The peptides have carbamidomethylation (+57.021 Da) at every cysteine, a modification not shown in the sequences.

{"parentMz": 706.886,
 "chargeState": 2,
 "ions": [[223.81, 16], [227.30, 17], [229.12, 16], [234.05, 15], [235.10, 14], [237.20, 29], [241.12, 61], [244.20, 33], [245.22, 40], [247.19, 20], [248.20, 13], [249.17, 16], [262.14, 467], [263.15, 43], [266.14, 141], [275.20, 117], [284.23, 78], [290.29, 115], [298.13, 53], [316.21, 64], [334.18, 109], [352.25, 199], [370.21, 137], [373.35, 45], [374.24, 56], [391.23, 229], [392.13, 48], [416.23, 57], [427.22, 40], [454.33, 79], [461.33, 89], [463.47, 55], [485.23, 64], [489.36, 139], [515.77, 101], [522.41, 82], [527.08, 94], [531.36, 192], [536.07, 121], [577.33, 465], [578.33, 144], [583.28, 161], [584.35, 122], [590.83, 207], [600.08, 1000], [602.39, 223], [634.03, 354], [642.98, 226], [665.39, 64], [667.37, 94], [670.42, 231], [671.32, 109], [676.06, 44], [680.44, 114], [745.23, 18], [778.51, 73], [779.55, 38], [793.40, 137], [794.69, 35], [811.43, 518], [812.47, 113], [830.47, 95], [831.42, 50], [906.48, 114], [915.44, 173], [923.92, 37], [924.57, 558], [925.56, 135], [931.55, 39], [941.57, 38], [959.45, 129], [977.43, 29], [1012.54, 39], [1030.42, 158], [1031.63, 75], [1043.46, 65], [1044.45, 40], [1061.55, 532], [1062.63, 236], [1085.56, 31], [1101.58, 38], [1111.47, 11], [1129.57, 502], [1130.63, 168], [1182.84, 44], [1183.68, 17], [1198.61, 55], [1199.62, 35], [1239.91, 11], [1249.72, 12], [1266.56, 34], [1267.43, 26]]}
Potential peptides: {"TIHHIVEEAVHK": "confident"}
Modified residues: none
Calculated mass: 1411.7572 Da
Bonds covered: 9 of 11
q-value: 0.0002
Measured neutral mass: 1411.757 Da
Order not fixed by the main ion series: T1-I2, V6-E7
Annotated peaks:
266.14,y2-H2O+
284.23,y2+
334.18,b3-H2O+
352.25,b3+
454.33,y4+
461.33,a4+
489.36,b4+
515.77,b9++
522.41,y9-H2O++
531.36,y9++
583.28,y5+
590.83,y10-H2O++
600.08,y10++
602.39,b5+
634.03,b11++
793.40,y7-H2O+
811.43,y7+
830.47,b7+
831.42,b7+ M+1
906.48,y8-H2O+
924.57,y8+
925.56,y8+ M+1
931.55,a8+
941.57,b8-H2O+
959.45,b8+
1012.54,b9-H2O+
1030.42,b9+
1043.46,y9-H2O+
1061.55,y9+
1062.63,y9+ M+1
1101.58,a10+
1129.57,b10+
1130.63,b10+ M+1
1198.61,y10+
1199.62,y10+ M+1
1266.56,b11+
1267.43,b11+ M+1

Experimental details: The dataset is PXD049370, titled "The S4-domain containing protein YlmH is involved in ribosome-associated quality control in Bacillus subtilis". The specimen is from Bacillus subtilis subsp. subtilis str. 168. Recorded for this sample: strain: 168; material: cells; medium: LB; extract: anti-FLAG affinity pull-down, in-gel tryptic digest. Proteins were digested with trypsin. Instrument of acquisition: Q Exactive Plus. Expect fragment mass errors of up to 0.5 m/z.